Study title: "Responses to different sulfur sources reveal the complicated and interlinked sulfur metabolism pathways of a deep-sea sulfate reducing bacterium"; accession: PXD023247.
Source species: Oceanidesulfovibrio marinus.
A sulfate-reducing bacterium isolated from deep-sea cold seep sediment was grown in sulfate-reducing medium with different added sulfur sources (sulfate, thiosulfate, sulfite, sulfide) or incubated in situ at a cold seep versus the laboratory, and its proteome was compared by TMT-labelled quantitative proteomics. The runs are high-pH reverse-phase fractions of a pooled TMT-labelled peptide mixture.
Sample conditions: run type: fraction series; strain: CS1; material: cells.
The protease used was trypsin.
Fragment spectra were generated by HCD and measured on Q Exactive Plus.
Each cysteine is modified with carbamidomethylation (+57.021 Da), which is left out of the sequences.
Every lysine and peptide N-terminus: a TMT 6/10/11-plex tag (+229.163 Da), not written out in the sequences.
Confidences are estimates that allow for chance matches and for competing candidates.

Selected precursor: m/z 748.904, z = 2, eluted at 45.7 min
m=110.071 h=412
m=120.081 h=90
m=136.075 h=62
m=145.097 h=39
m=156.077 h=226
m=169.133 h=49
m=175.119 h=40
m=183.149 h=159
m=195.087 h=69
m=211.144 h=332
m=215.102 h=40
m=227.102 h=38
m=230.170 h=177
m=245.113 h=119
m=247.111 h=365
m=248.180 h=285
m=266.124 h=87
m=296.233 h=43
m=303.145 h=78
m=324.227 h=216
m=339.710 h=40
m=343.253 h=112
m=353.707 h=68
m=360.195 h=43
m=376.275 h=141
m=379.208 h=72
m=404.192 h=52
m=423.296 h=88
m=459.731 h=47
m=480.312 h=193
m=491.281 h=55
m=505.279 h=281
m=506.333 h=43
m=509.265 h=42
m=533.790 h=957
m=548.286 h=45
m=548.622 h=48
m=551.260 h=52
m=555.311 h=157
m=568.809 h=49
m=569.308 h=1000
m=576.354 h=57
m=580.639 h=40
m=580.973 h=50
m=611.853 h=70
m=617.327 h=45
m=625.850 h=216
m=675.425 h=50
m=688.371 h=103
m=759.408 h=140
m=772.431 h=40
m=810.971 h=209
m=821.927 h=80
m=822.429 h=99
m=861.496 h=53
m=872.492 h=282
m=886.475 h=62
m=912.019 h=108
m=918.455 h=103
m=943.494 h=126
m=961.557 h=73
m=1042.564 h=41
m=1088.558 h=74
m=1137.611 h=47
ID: ETLDALHGALPM
How sure: secure
Formula: C63[13C]4H110N15[15N]O20S | Explained intensity: 55% | Measured neutral mass: 1495.793 Da | Termini: one end was not made by the enzyme
Ion assignments:
immonium H 110.071
internal LP-CO 183.149
internal HG 195.087
internal LP 211.144
tag ion 230.170
y2 247.111
internal HGA 266.124
y3 360.195
internal ALHG 379.208
b7 2+ 505.279
b8 2+ 533.790
b9 2+ 569.308
b10 2+ 625.850
b4 688.371
b5 759.408
b6 872.492
b9 1137.611